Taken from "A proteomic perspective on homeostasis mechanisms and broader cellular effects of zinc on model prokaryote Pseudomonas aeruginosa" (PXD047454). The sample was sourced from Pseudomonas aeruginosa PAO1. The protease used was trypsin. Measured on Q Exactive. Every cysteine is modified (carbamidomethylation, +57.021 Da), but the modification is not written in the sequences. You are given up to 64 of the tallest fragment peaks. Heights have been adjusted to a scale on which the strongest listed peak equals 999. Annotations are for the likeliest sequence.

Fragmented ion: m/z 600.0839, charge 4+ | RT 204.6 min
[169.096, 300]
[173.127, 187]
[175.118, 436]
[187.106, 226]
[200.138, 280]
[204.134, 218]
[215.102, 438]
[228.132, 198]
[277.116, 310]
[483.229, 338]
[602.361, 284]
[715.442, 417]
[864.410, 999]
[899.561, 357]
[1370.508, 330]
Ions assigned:
175.118: y1 +R
602.361: y5
715.442: y6 +L
899.561: y8 +AL
215.102: b2 +VD
200.138: y3-NH3 2+
187.106: a2
169.096: internal PA
277.116: internal FE
Match: VDFEPAKLQQNVEALLADLKR (fairly confident)
Modifications: none | Chemical formula: C107H177N29O33 | Error: +0.1 ppm | Bonds covered: 5 of 20 | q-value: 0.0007 | Order not fixed by the main ion series: V1-D2, F3-E13, A14-L15, A17-K20